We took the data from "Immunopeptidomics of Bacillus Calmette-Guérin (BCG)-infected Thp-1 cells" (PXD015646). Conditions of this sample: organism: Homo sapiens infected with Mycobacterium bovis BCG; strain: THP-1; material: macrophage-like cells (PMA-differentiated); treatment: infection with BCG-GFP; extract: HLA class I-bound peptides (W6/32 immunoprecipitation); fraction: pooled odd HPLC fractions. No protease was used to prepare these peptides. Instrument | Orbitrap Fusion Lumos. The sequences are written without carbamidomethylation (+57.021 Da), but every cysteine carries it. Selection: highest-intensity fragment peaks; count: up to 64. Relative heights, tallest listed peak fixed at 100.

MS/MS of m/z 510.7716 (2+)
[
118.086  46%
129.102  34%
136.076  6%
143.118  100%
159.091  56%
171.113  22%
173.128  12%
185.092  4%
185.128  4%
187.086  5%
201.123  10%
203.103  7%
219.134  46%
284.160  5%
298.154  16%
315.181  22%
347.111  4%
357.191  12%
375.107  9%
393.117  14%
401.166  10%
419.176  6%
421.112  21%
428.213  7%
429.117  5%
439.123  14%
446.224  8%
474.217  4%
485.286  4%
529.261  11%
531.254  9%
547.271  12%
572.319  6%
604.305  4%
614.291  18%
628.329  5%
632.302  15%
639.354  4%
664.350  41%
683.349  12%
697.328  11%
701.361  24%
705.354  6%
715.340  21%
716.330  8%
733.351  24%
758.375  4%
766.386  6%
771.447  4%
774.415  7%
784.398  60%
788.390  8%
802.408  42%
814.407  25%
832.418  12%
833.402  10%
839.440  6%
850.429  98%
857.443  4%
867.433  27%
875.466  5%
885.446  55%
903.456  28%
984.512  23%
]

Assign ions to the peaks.
y1 (118.086), y2 (219.134), y6 (664.350), y7 (850.429), b2 (171.113), b3 (357.191), b4 (485.286), b5 (572.319), b6 (701.361), b7 (802.408), b8 (903.456), y2-H2O (201.123), y7-H2O (832.418), y7-NH3 (833.402), b6-H2O (683.349), b7-H2O (784.398), b8-H2O (885.446), a2 (143.118), a7 (774.415), a8 (875.466), int(TT-H2O) (185.092), int(TT) (203.103), int(WK) (315.181), int(SETT) (419.176), int(KSET) (446.224), int(WKSE) (531.254), imm W (159.091)

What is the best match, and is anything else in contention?
GLWKSETTV (secure)

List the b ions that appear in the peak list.
b2, b3, b4, b5, b6, b7 and b8.